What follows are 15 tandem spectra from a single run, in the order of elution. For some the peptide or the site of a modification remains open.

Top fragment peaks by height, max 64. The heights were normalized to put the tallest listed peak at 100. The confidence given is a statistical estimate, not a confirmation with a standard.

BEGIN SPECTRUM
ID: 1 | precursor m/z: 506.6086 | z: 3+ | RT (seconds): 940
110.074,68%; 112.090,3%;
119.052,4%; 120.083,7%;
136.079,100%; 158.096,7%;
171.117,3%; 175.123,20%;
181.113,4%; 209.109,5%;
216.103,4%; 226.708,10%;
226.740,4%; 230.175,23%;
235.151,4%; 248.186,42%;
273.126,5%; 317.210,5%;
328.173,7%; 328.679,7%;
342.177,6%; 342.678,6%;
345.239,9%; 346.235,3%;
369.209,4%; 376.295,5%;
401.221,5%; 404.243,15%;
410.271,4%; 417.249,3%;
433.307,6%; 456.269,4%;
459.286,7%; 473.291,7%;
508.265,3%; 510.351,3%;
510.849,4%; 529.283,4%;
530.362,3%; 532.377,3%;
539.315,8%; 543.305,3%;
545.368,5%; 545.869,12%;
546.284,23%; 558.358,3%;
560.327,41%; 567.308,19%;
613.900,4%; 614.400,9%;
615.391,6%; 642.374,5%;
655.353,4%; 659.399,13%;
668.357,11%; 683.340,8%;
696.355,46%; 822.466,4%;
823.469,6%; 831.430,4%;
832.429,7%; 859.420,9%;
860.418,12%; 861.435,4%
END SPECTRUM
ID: [TMT6plex]-SSYEYVSQGLR (high, 99%)
Modified residues: a TMT 6/10/11-plex tag on the N-terminus; Error: +20.7 ppm; Peptide ends: one end was not made by the enzyme; Order not fixed by the main ion series: Q8-L10
Explained peaks: [(112.090, "R-NH3 immonium"), (136.079, "Y immonium"), (158.096, "y1-NH3"), (171.117, "internal GL"), (175.123, "y1"), (216.103, "internal SQ"), (230.175, "whole tag"), (273.126, "internal SQG"), (317.210, "b1"), (404.243, "b2"), (456.269, "y4-NH3"), (473.291, "y4"), (539.315, "a3"), (543.305, "y5-NH3"), (560.327, "y5"), (567.308, "b3"), (642.374, "y6-NH3"), (659.399, "y6"), (668.357, "a4"), (696.355, "b4"), (822.466, "y7"), (831.430, "a5"), (859.420, "b5")]

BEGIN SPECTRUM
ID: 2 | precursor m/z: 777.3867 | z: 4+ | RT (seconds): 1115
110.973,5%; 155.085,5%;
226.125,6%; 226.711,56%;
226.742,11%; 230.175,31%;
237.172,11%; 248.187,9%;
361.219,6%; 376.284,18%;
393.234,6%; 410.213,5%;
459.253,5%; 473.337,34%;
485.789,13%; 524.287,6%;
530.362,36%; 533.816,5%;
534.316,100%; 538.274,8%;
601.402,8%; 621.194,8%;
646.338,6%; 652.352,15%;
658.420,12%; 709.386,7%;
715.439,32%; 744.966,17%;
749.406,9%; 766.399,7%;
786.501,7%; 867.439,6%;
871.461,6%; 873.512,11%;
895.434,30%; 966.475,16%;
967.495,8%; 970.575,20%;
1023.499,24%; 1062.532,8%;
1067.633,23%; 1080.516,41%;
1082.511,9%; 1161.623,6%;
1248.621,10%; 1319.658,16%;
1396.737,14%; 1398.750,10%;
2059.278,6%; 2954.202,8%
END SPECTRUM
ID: [TMT6plex]-MYQGGEAGGPAAGGM[Oxidation]DEDVPPSAGGAGPK[TMT6plex] picked at isotope +1 (high, 99%)
Modified residues: a TMT 6/10/11-plex tag on the N-terminus, oxidation on M15 and a TMT 6/10/11-plex tag on K29; Protein's organism: Arabidopsis thaliana; Order not fixed by the main ion series: P10-A11, G13-V19
Explained peaks: [(155.085, "internal GP"), (226.125, "internal GPA"), (230.175, "whole tag"), (237.172, "y2 2+"), (361.219, "b1"), (376.284, "y1"), (410.213, "internal PPSAG"), (473.337, "y2"), (485.789, "y9 2+"), (524.287, "b2"), (530.362, "y3"), (534.316, "y10 2+"), (601.402, "y4"), (652.352, "b3"), (658.420, "y5"), (709.386, "b4"), (715.439, "y6"), (766.399, "b5"), (786.501, "y7"), (867.439, "a6"), (873.512, "y8"), (895.434, "b6"), (966.475, "b7"), (967.495, "b7 13C"), (970.575, "y9"), (1023.499, "b8"), (1062.532, "b9-H2O"), (1067.633, "y10"), (1080.516, "b9"), (1248.621, "b11"), (1319.658, "b12")]

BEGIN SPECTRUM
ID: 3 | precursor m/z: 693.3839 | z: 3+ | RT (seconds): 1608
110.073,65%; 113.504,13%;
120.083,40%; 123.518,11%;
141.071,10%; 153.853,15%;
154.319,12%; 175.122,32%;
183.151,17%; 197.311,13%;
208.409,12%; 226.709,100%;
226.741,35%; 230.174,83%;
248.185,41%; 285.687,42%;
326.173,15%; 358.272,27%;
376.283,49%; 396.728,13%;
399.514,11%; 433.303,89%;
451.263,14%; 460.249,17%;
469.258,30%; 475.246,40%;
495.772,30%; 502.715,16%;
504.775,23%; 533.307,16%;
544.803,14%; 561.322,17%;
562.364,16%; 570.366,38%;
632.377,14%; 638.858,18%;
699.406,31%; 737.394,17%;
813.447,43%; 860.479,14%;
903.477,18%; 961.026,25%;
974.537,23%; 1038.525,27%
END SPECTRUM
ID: [TMT6plex]-GVM[Oxidation]FGTEALLNEHGK[TMT6plex] picked at isotope +1 (fairly high, 90%); else [TMT6plex]-GVM[Oxidation]FGTEALLN[Deamidated]EHGK[TMT6plex] (very low, 5%)
A deamidated peptide is hard to tell from a heavier isotope of the unmodified one.
Modified residues: a TMT 6/10/11-plex tag on the N-terminus, oxidation on M3 and a TMT 6/10/11-plex tag on K15; Order not fixed by the main ion series: G1-M3, F4-G5, T6-A8
Explained peaks (top candidate): [(110.073, "H immonium"), (120.083, "F immonium"), (230.174, "whole tag"), (285.687, "y3 2+"), (358.272, "a2"), (376.283, "y1"), (433.303, "y2"), (533.307, "b3"), (570.366, "y3"), (699.406, "y4"), (737.394, "b5"), (813.447, "y5"), (903.477, "b7-CH4SO"), (974.537, "b8-CH4SO"), (1038.525, "b8")]

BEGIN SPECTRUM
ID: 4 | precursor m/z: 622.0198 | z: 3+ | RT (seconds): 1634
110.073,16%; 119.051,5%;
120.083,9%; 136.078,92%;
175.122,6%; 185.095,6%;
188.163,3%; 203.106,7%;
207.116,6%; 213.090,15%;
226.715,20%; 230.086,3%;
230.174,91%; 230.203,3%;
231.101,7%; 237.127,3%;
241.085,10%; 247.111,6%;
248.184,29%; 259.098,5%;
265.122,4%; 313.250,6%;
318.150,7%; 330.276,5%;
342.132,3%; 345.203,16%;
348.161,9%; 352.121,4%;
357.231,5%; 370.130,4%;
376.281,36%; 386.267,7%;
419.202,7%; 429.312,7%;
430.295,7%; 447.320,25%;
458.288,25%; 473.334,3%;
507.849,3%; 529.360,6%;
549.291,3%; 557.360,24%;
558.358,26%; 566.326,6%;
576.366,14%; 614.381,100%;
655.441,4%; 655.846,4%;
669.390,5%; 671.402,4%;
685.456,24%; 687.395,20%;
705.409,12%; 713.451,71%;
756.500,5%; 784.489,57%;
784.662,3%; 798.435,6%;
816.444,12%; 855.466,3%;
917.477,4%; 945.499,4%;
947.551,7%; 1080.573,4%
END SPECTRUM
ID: none found

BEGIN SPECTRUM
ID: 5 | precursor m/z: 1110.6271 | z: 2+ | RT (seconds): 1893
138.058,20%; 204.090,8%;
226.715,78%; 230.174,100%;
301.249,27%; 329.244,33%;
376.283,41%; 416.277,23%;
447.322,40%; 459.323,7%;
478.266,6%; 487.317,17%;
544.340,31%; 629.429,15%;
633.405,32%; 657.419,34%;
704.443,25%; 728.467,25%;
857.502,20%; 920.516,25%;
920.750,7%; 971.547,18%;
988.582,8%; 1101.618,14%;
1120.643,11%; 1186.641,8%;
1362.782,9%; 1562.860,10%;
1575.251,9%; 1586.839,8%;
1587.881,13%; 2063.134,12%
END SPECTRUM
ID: [TMT6plex]-VSAGLAENQSLSEAWAK[TMT6plex] picked at isotope +1 (high, 99%)
Modified residues: a TMT 6/10/11-plex tag on the N-terminus and a TMT 6/10/11-plex tag on K17; Protein's organism: Arabidopsis thaliana; Order not fixed by the main ion series: S12-E13
Explained peaks: [(230.174, "whole tag"), (301.249, "a1"), (329.244, "b1"), (376.283, "y1"), (416.277, "b2"), (447.322, "y2"), (459.323, "a3"), (487.317, "b3"), (544.340, "b4"), (629.429, "a5"), (633.405, "y3"), (657.419, "b5"), (704.443, "y4"), (728.467, "b6"), (857.502, "b7"), (920.516, "y6"), (971.547, "b8"), (1101.618, "precursor-NH3 2+"), (1120.643, "y8"), (1186.641, "b10"), (1586.839, "b14")]

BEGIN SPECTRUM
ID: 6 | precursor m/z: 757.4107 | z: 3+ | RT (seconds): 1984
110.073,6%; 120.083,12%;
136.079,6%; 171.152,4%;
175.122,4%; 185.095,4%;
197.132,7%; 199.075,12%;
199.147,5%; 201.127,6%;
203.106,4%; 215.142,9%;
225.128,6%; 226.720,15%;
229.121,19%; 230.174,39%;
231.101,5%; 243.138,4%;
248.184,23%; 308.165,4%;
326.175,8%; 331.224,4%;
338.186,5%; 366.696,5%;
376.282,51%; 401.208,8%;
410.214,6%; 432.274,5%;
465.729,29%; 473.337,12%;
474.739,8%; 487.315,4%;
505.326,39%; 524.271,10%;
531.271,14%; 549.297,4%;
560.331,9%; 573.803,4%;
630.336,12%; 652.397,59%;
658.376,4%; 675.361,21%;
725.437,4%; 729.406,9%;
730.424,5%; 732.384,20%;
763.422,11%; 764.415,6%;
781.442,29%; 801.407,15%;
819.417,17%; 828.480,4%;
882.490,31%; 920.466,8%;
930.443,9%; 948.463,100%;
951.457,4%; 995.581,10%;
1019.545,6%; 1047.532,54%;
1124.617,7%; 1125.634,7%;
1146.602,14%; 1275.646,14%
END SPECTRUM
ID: [TMT6plex]-TTQN[Deamidated]GSEVVELTEFEK[TMT6plex] (high, 99%)
Modified residues: a TMT 6/10/11-plex tag on the N-terminus, deamidation on N4 and a TMT 6/10/11-plex tag on K16; Error: +16.4 ppm; Order not fixed by the main ion series: none
Explained peaks: [(120.083, "F immonium"), (171.152, "internal VV-CO"), (197.132, "internal LT-H2O"), (199.147, "internal VV"), (201.127, "internal EV-CO"), (203.106, "internal TE-CO"), (215.142, "internal LT"), (225.128, "internal EL-H2O"), (229.121, "internal EV"), (230.174, "whole tag"), (231.101, "internal TE"), (243.138, "internal EL"), (331.224, "b1"), (376.282, "y1"), (432.274, "b2"), (487.315, "y2-H2O"), (505.326, "y2"), (560.331, "b3"), (652.397, "y3"), (675.361, "b4"), (732.384, "b5"), (763.422, "y4-H2O"), (764.415, "y4-NH3"), (781.442, "y4"), (801.407, "b6-H2O"), (819.417, "b6"), (882.490, "y5"), (920.466, "a7"), (930.443, "b7-H2O"), (948.463, "b7"), (995.581, "y6"), (1019.545, "a8"), (1047.532, "b8"), (1124.617, "y7"), (1125.634, "y7 13C"), (1146.602, "b9"), (1275.646, "b10")]

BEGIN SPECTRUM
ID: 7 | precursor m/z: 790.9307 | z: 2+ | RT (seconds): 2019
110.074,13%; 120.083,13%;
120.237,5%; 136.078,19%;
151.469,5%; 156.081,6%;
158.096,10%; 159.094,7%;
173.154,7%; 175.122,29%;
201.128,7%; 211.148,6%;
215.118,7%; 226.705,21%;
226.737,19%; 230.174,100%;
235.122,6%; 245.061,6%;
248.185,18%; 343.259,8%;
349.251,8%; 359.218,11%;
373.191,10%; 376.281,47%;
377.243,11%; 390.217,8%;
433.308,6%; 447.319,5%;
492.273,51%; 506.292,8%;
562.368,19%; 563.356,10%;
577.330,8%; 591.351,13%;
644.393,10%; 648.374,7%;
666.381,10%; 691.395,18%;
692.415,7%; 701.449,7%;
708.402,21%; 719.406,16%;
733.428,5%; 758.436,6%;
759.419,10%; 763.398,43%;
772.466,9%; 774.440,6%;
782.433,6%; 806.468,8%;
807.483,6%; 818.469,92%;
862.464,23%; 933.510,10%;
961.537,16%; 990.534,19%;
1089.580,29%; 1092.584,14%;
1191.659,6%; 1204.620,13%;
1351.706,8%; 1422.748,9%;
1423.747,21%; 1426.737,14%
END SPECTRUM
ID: [TMT6plex]-FDVGN[Deamidated]VVMVTGGR (high, 99%)
Modified residues: a TMT 6/10/11-plex tag on the N-terminus and deamidation on N5; Error: +15.0 ppm; Order not fixed by the main ion series: T10-G12
Explained peaks: [(120.083, "F immonium"), (158.096, "y1-NH3"), (175.122, "y1"), (201.128, "internal VT"), (215.118, "y2-NH3"), (230.174, "whole tag"), (349.251, "a1"), (373.191, "y4-NH3"), (377.243, "b1"), (390.217, "y4"), (492.273, "b2"), (563.356, "a3"), (591.351, "b3"), (648.374, "b4"), (719.406, "y7"), (763.398, "b5"), (782.433, "precursor-NH3 2+"), (818.469, "y8"), (862.464, "b6"), (933.510, "y9"), (961.537, "b7"), (990.534, "y10"), (1089.580, "y11"), (1092.584, "b8"), (1191.659, "b9"), (1204.620, "y12")]

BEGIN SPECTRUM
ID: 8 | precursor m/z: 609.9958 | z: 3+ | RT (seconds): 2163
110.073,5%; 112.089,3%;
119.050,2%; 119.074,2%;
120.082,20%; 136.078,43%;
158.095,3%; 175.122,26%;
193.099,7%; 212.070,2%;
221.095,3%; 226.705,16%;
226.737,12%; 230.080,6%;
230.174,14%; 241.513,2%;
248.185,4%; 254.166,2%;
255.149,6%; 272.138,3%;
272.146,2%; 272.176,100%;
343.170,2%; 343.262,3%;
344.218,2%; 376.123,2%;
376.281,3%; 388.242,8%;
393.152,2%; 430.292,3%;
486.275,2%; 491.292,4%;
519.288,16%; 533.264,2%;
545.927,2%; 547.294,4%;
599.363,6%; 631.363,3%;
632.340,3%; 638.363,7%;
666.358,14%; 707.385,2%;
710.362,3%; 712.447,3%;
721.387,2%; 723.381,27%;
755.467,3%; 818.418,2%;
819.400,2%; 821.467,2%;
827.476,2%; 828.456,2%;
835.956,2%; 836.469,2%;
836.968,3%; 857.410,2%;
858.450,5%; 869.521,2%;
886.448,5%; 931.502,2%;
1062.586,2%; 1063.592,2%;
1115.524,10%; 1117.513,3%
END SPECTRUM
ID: [TMT6plex]-GTMFGYNDLIVDPR picked at isotope +1 (high, 99%)
Modified residues: a TMT 6/10/11-plex tag on the N-terminus; Order not fixed by the main ion series: G1-T2, V11-D12
Explained peaks: [(112.089, "R-NH3 immonium"), (120.082, "F immonium"), (136.078, "Y immonium"), (158.095, "y1-NH3"), (175.122, "y1"), (193.099, "internal GY-CO"), (221.095, "internal GY"), (230.080, "internal ND"), (230.174, "whole tag"), (254.166, "y2-H2O"), (255.149, "y2-NH3"), (272.176, "y2"), (343.170, "internal NDL"), (388.242, "b2"), (393.152, "internal YND"), (486.275, "y4"), (491.292, "a3"), (519.288, "b3"), (599.363, "y5"), (638.363, "a4"), (666.358, "b4"), (712.447, "y6"), (723.381, "b5"), (827.476, "y7"), (858.450, "a6"), (886.448, "b6"), (1115.524, "b8")]

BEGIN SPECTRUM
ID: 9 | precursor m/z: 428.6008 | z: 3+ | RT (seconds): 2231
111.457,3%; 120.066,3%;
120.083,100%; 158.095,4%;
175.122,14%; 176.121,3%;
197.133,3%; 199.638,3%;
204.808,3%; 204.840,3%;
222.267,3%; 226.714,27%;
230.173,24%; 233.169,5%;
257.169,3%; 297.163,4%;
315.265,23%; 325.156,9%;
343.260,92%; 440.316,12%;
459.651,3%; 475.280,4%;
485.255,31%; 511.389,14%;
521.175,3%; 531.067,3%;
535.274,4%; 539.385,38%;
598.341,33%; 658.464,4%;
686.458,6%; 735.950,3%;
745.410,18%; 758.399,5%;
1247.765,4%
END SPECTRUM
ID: [TMT6plex]-IPVFLD[Dehydrated]GGVR (fairly high, 85%)
Modified residues: a TMT 6/10/11-plex tag on the N-terminus and dehydration on D6; Error: +16.0 ppm; Order not fixed by the main ion series: D6-V9
Explained peaks: [(120.083, "F immonium"), (158.095, "y1-NH3"), (175.122, "y1"), (197.133, "internal PV"), (230.173, "whole tag"), (257.169, "y2-NH3"), (315.265, "a1"), (325.156, "internal LD[Dehydrated]GG"), (343.260, "b1"), (440.316, "b2"), (485.255, "y5"), (511.389, "a3"), (539.385, "b3"), (598.341, "y6"), (658.464, "a4"), (686.458, "b4"), (745.410, "y7")]

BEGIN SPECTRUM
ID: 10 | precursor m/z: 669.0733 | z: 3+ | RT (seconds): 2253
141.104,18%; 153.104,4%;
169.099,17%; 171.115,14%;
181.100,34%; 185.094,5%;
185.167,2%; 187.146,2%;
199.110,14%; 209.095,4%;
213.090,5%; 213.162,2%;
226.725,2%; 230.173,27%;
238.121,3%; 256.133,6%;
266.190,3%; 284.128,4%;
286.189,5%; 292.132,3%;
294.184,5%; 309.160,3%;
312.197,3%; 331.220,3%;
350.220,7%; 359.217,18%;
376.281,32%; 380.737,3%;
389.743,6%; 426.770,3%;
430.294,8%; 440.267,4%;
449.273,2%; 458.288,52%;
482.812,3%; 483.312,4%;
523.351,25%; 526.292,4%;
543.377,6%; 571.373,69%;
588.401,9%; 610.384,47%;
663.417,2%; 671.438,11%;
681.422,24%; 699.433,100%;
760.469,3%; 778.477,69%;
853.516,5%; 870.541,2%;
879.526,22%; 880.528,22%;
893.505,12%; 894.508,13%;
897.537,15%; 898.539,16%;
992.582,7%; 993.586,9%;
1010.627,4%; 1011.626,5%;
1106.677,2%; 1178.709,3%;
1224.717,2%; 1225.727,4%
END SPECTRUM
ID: [TMT6plex]-EVIQPTIVDPASFK[TMT6plex] picked at isotope +3 (high, 99%)
Modified residues: a TMT 6/10/11-plex tag on the N-terminus and a TMT 6/10/11-plex tag on K14; Order not fixed by the main ion series: P5-T6
Explained peaks: [(141.104, "internal PA-CO"), (169.099, "internal PA"), (171.115, "internal PT-CO"), (181.100, "internal PT-H2O"), (185.094, "internal DP-CO"), (185.167, "internal VI-CO"), (199.110, "internal PT"), (213.090, "internal DP"), (213.162, "internal VI"), (230.173, "whole tag"), (238.121, "internal PAS-H2O"), (256.133, "internal PAS"), (284.128, "internal DPA"), (294.184, "internal PTI-H2O"), (312.197, "internal PTI"), (331.220, "a1"), (359.217, "b1"), (376.281, "y1"), (380.737, "y5-H2O 2+"), (389.743, "y5 2+"), (430.294, "a2"), (458.288, "b2"), (523.351, "y2"), (526.292, "internal PTIVD"), (543.377, "a3"), (571.373, "b3"), (610.384, "y3"), (663.417, "y4-H2O"), (671.438, "a4"), (681.422, "y4"), (699.433, "b4"), (760.469, "y5-H2O"), (778.477, "y5"), (879.526, "b6-H2O"), (880.528, "b6-H2O 13C"), (893.505, "y6"), (894.508, "y6 13C"), (897.537, "b6"), (898.539, "b6 13C"), (992.582, "y7"), (993.586, "b7-NH3"), (1010.627, "b7"), (1011.626, "b7 13C"), (1224.717, "b9"), (1225.727, "b9 13C")]

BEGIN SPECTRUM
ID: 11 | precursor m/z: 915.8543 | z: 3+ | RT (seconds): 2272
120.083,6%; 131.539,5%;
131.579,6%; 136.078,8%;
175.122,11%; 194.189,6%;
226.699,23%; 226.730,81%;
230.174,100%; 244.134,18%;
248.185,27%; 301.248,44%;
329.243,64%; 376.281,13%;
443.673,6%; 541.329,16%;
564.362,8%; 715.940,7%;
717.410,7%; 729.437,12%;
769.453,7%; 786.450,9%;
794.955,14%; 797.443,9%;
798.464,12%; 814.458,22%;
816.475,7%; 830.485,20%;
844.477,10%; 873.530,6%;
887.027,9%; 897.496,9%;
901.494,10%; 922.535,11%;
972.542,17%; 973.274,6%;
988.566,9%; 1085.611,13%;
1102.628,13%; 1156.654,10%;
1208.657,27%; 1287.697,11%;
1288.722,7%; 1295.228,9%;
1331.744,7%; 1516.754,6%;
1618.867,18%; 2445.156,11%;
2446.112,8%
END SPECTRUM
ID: [TMT6plex]-VPDVEK[TMT6plex]PSFMAIASPPSLASSR picked at isotope +1 (high, 99%)
Modified residues: a TMT 6/10/11-plex tag on the N-terminus and a TMT 6/10/11-plex tag on K6; Protein's organism: Arabidopsis thaliana; Order not fixed by the main ion series: P2-D3, V4-E5, P7-F9, P16-S20
Explained peaks: [(120.083, "F immonium"), (131.579, "y2 2+"), (175.122, "y1"), (230.174, "whole tag"), (301.248, "a1"), (329.243, "b1"), (541.329, "b3"), (717.410, "y7"), (729.437, "b9 2+"), (769.453, "b5"), (786.450, "b10-NH3 2+"), (794.955, "b10 2+"), (797.443, "y8-NH3"), (798.464, "internal PDVEK[TMT6plex]"), (814.458, "y8"), (830.485, "b11 2+"), (887.027, "b12 2+"), (901.494, "y9"), (922.535, "b13 2+"), (972.542, "y10"), (988.566, "y17 2+"), (1085.611, "y11"), (1102.628, "y19 2+"), (1156.654, "y12"), (1208.657, "y21 2+"), (1287.697, "y13"), (1618.867, "y16")]

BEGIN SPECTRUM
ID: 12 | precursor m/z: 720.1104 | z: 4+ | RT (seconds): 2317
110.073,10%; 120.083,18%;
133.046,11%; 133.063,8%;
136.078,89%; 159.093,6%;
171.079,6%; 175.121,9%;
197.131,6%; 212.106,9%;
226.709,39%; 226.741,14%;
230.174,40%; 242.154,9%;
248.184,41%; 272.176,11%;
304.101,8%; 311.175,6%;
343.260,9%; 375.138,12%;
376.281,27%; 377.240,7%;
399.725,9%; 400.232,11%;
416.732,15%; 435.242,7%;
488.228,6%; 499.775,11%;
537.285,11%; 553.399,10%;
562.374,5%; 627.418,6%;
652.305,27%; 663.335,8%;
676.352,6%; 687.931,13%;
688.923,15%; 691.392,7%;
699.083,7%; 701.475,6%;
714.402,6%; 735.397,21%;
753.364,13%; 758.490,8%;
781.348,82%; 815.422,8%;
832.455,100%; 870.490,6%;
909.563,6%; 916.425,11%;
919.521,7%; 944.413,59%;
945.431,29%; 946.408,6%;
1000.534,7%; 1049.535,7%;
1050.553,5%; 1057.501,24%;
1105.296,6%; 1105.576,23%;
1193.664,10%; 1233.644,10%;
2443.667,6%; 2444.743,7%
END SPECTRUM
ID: [TMT6plex]-FC[Carbamidomethyl]DEYLVDMGALQC[Carbamidomethyl]LPPTHQPR picked at isotope +1 (high, 99%)
Modified residues: a TMT 6/10/11-plex tag on the N-terminus, carbamidomethylation on C2 and carbamidomethylation on C14; Order not fixed by the main ion series: V7-L12, C14-L15, P17-H19
Explained peaks: [(110.073, "H immonium"), (120.083, "F immonium"), (133.046, "C(cam) immonium"), (136.078, "Y immonium"), (175.121, "y1"), (230.174, "whole tag"), (242.154, "internal LQ"), (272.176, "y2"), (304.101, "internal DMG"), (375.138, "internal DMGA"), (377.240, "b1"), (400.232, "y3"), (416.732, "y7 2+"), (537.285, "b2"), (652.305, "b3"), (735.397, "y6"), (753.364, "a4"), (781.348, "b4"), (815.422, "y7-NH3"), (832.455, "y7"), (916.425, "a5"), (944.413, "b5"), (945.431, "b5 13C"), (1057.501, "b6"), (1105.576, "y9"), (1233.644, "y10")]

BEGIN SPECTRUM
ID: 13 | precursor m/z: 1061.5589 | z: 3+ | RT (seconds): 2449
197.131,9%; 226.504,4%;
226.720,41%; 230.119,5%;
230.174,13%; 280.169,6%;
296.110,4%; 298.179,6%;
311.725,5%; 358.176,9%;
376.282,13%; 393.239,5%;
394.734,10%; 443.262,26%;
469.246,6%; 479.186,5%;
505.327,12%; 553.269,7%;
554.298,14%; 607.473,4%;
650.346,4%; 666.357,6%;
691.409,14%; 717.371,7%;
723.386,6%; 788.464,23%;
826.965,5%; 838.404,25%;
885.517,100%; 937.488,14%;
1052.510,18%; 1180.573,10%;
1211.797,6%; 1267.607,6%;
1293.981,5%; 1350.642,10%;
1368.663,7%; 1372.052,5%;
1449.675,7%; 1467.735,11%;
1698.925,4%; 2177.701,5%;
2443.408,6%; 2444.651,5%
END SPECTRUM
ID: [TMT6plex]-YC[Carbamidomethyl]IGDVDQSTVPVTQQYIPPWEK[TMT6plex] picked at isotope +1 (low, 40%); else [TMT6plex]-YC[Carbamidomethyl]IGDVDQSTVPVTQQ[Deamidated]YIPPWEK[TMT6plex] (very low, 30%); else [TMT6plex]-YC[Carbamidomethyl]IGDVDQSTVPVTQ[Deamidated]QYIPPWEK[TMT6plex] (very low, 30%)
A deamidated peptide is hard to tell from a heavier isotope of the unmodified one.
Explained peaks (top candidate): [(197.131, "internal VP"), (230.119, "internal TQ"), (230.174, "whole tag"), (280.169, "internal TVP-H2O"), (298.179, "internal TVP"), (358.176, "internal TQQ"), (376.282, "y1"), (393.239, "b1"), (394.734, "y4 2+"), (443.262, "y5 2+"), (505.327, "y2"), (553.269, "b2"), (554.298, "internal PVTQQ"), (666.357, "b3"), (691.409, "y3"), (717.371, "internal PVTQQY"), (723.386, "b4"), (788.464, "y4"), (838.404, "b5"), (885.517, "y5"), (937.488, "b6"), (1052.510, "b7"), (1180.573, "b8"), (1267.607, "b9"), (1350.642, "b10-H2O"), (1368.663, "b10"), (1467.735, "b11")]

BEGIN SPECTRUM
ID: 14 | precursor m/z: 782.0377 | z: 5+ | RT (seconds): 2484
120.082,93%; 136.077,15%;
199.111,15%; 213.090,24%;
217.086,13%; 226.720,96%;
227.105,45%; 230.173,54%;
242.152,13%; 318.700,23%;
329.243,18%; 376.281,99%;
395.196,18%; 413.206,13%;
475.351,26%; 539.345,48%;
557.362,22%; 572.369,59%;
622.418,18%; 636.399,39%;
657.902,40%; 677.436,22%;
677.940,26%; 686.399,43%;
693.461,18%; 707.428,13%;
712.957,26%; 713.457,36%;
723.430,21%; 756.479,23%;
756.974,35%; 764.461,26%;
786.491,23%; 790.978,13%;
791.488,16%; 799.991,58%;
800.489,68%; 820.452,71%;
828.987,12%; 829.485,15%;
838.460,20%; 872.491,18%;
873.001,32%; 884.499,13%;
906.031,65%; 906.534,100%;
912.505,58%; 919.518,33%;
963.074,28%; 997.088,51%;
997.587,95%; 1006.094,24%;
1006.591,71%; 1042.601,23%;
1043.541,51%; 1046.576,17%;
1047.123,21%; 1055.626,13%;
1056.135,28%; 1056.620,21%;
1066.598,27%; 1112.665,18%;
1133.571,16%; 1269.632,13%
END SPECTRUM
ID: [TMT6plex]-VNITEK[TMT6plex]PIASSPDLSVLQSEDSAFVD[Dehydrated]SPYK[TMT6plex] (medium, 80%); else [TMT6plex]-VNITEK[TMT6plex]PIASSPDLSVLQSEDSAFVDS[Dehydrated]PYK[TMT6plex] (very low, 5%)
Same sequence; the site is what is uncertain.
Explained peaks (top candidate): [(120.082, "F immonium"), (136.077, "Y immonium"), (213.090, "internal PD"), (217.086, "internal SE"), (230.173, "whole tag"), (242.152, "internal LQ"), (318.700, "y3 2+"), (329.243, "b1"), (376.281, "y1"), (413.206, "internal SPDL"), (539.345, "y2"), (572.369, "b6 2+"), (636.399, "y3"), (677.436, "b8 2+"), (677.940, "b8 2+ 13C"), (712.957, "b9 2+"), (713.457, "b9 2+ 13C"), (723.430, "y4"), (756.479, "b10 2+"), (756.974, "b10 2+ 13C"), (790.978, "b11-H2O 2+"), (791.488, "b11-NH3 2+"), (799.991, "b11 2+"), (800.489, "b11 2+ 13C"), (820.452, "y5"), (906.031, "b13 2+"), (906.534, "b13 2+ 13C"), (919.518, "y6"), (997.088, "b15-H2O 2+"), (997.587, "b15-NH3 2+"), (1006.094, "b15 2+"), (1047.123, "b16-NH3 2+"), (1055.626, "b16 2+"), (1056.135, "b16 2+ 13C"), (1056.620, "b16 2+ 13C2"), (1066.598, "y7")]

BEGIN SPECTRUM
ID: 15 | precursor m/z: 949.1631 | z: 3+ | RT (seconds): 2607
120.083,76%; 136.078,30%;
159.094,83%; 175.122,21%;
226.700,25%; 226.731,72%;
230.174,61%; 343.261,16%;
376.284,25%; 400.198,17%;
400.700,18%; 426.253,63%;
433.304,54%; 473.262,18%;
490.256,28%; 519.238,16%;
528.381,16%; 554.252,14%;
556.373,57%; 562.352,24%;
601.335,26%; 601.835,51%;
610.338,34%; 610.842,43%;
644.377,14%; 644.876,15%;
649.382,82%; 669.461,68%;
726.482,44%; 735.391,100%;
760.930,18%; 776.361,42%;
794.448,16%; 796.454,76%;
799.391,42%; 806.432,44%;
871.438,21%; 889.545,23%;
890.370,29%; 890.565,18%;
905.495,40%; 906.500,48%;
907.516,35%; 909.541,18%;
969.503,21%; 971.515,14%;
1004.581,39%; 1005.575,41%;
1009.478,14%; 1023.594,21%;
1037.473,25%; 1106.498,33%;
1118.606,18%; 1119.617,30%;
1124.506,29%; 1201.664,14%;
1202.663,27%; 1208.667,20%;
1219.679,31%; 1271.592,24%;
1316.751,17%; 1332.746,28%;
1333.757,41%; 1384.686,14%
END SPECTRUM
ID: [TMT6plex]-IGGVIGYDNTLWN[Deamidated]GSVVAPPDAPM[Oxidation]R (medium, 80%); else [TMT6plex]-IGGVIGYDNTLWNGSVVAPPDAPM[Oxidation]R picked at isotope +1 (very low, 5%)
A deamidated peptide is hard to tell from a heavier isotope of the unmodified one.
Protein's organism: Arabidopsis thaliana
Explained peaks (top candidate): [(136.078, "Y immonium"), (159.094, "W immonium"), (175.122, "y1"), (230.174, "whole tag"), (343.261, "b1"), (400.198, "y7 2+"), (400.700, "y7 2+ 13C"), (426.253, "y4-CH4SO"), (490.256, "y4"), (528.381, "a4"), (556.373, "b4"), (669.461, "b5"), (726.482, "b6"), (735.391, "y7-CH4SO"), (799.391, "y7"), (806.432, "y8-CH4SO"), (889.545, "b7"), (905.495, "y9-CH4SO"), (969.503, "y9"), (1004.581, "b8"), (1005.575, "b8 13C"), (1118.606, "b9"), (1201.664, "b10-H2O"), (1202.663, "b10-NH3"), (1219.679, "b10"), (1332.746, "b11"), (1333.757, "b11 13C")]

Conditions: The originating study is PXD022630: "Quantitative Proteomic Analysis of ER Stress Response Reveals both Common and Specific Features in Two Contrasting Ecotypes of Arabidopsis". Source species: Arabidopsis thaliana. The sample: material: whole seedlings. Proteins were cut into peptides with trypsin. Spectra were recorded on Q Exactive using HCD fragmentation.